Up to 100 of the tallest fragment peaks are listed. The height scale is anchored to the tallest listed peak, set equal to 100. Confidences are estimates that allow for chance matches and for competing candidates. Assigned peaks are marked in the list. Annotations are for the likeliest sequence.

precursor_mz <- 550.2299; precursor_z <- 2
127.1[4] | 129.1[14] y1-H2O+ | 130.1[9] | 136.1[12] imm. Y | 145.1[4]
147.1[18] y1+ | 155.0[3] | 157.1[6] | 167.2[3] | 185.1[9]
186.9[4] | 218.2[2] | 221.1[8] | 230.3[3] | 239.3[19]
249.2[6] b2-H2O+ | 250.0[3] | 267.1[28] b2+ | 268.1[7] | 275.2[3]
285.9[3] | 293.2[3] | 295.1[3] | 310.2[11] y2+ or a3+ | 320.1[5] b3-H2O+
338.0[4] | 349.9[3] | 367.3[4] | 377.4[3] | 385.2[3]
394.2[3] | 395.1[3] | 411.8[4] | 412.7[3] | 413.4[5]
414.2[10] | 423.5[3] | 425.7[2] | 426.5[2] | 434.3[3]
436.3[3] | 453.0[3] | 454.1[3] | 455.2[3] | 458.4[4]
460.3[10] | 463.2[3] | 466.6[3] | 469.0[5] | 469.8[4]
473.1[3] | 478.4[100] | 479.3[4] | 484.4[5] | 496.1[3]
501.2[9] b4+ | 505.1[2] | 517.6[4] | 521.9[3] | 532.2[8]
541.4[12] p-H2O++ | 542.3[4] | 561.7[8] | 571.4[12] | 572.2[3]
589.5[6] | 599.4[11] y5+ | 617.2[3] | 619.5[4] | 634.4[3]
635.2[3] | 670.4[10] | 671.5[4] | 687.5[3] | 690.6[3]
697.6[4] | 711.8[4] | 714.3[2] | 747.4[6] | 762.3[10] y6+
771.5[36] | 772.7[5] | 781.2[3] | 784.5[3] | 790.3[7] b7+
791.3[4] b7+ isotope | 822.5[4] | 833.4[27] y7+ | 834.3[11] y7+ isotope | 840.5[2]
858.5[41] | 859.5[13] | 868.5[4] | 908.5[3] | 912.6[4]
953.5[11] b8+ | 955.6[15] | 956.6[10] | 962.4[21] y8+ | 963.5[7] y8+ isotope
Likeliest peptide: HEAYGECYK - confident, 99%
Chemical formula: C48H66N12O16S; Share of listed intensity explained: 29%; Taxon: Mus musculus; Observed mass: 1098.445 Da

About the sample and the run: Sample: Mus musculus. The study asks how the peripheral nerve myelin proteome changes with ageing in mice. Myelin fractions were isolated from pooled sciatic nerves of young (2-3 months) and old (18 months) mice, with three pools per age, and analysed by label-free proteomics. Sample details: strain: C57BL/6J; material: sciatic nerve myelin fraction (pooled nerves); extract: myelin isolated by sucrose gradient ultracentrifugation. The proteins underwent trypsin digestion. Acquisition details: instrument Orbitrap Fusion Lumos, fragmentation HCD. Expect fragment mass errors of up to 0.5 m/z.